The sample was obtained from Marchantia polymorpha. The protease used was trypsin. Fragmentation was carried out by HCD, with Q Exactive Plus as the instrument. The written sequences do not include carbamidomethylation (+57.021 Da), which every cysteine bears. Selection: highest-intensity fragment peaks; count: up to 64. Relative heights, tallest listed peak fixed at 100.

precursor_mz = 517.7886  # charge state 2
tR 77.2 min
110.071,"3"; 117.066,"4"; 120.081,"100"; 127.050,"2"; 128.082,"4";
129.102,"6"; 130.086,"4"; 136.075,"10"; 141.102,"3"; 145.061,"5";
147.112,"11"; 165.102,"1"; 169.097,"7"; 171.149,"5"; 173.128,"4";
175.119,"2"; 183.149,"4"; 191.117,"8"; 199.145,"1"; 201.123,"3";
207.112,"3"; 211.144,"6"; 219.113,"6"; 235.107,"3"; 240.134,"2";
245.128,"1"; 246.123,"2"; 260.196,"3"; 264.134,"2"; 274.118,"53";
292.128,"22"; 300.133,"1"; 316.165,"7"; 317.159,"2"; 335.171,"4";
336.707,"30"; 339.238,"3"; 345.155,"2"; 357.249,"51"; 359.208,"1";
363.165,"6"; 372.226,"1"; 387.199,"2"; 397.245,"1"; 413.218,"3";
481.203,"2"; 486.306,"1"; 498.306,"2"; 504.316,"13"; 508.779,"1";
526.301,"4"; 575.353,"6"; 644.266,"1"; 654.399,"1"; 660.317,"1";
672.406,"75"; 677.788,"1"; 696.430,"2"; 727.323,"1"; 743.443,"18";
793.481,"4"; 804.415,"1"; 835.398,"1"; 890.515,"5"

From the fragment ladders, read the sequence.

For the precursor at m/z 517.7886 in charge state 2+, the neutral mass is 1033.563 Da.

Beginning at water plus a proton (19.018), read the y ions from the C-terminus:
y1 147.112: +128.094 = K
y2 260.196: +113.084 = L/I
y3 357.249: +97.053 = P
y4 504.316: +147.067 = F
y5 575.353: +71.037 = A
y6 672.406: +97.053 = P
y7 743.443: +71.037 = A
y8 890.515: +147.072 = F
MH+ minus the last y ion: 144.05 = a gap, perhaps G + S

b fragments, read from the N-terminus, starting with one proton (1.007):
b2 145.061: +144.054 = a gap, perhaps G + S
b3 292.128: +147.067 = F
b4 363.165: +71.037 = A

What the steps support is (144.054 Da)FAPAFPLK; they leave the rest open. Leu and Ile weigh the same, so both are written L.

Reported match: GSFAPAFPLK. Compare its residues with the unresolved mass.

144.054 Da is GS, whose residues add up to 144.053.
Whole peptide: calculated 1033.560 Da, measured 1033.563.

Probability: 99%
Ion assignments: 117.066 = a2+, 120.081 = Imm-F, 127.050 = b2-H2O+, 129.102 = y1-H2O+, 130.086 = y1-NH3+, 141.102 = AP-CO internal, 145.061 = b2+, 147.112 = y1+, 169.097 = AP internal, 183.149 = PL-CO internal, 191.117 = FA-CO internal, 207.112 = SF-CO internal, 211.144 = PL internal, 219.113 = FA internal, 235.107 = SF internal, 240.134 = APA internal, 245.128 = FP internal, 260.196 = y2+, 264.134 = a3+, 274.118 = b3-H2O+, 292.128 = b3+, 316.165 = FAP internal, 335.171 = a4+, 336.707 = y6++, 339.238 = y3-H2O+, 345.155 = b4-H2O+, 357.249 = y3+, 363.165 = b4+, 372.226 = y7++, 387.199 = FAPA internal, 413.218 = PAFP internal, 486.306 = y4-H2O+, 504.316 = y4+, 508.779 = p-H2O++, 526.301 = PAFPL internal, 575.353 = y5+, 660.317 = b7-H2O+, 672.406 = y6+, 743.443 = y7+, 890.515 = y8+